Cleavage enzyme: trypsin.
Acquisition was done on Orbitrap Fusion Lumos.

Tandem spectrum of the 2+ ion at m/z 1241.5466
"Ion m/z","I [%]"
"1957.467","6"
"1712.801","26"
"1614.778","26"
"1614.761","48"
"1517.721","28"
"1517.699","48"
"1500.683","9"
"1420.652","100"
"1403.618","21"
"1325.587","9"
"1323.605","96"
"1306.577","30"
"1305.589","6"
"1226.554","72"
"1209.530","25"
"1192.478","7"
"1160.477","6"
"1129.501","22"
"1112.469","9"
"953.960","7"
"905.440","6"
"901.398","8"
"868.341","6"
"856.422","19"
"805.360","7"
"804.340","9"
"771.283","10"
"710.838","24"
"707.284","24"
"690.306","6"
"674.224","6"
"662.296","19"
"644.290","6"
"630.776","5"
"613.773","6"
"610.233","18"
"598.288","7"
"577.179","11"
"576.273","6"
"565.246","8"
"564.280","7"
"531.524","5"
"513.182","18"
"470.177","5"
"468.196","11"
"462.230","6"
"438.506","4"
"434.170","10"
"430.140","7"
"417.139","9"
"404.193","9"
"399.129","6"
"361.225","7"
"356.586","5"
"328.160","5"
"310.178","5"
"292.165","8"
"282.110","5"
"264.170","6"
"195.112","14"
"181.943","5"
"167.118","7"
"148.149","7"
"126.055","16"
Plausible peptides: {"M(ox)GPDC(cam)PPPPPPPPPNNNNNNNSK": "99%"}
Backbone bonds with an ion: 13 of 22 | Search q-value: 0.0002 | Observed mass: 2481.079 Da
Fragment assignments: y13 at 1420.652; y12 at 1323.605; y11 at 1226.554; y14 at 1517.699; y15 at 1614.761; y12-NH3 at 1306.577; y11-NH3 at 1209.530; b7-CH4SO at 707.284; y13^2+ at 710.838; y10 at 1129.501; y13-NH3 at 1403.618; y12^2+ at 662.296; y16^2+ at 856.422; int. PP at 195.112; b5 at 577.179; b7 at 771.283; b8-CH4SO at 804.340; b4 at 417.139; y14-NH3 at 1500.683; y10-NH3 at 1112.469; int. PPP at 292.165; int. PP-CO at 167.118; int. GPDC(cam) at 430.140; y6 at 690.306; y11^2+ at 613.773; b4-H2O at 399.129; b6 at 674.224; y12-H2O at 1305.589; b8 at 868.341; y4 at 462.230; y5 at 576.273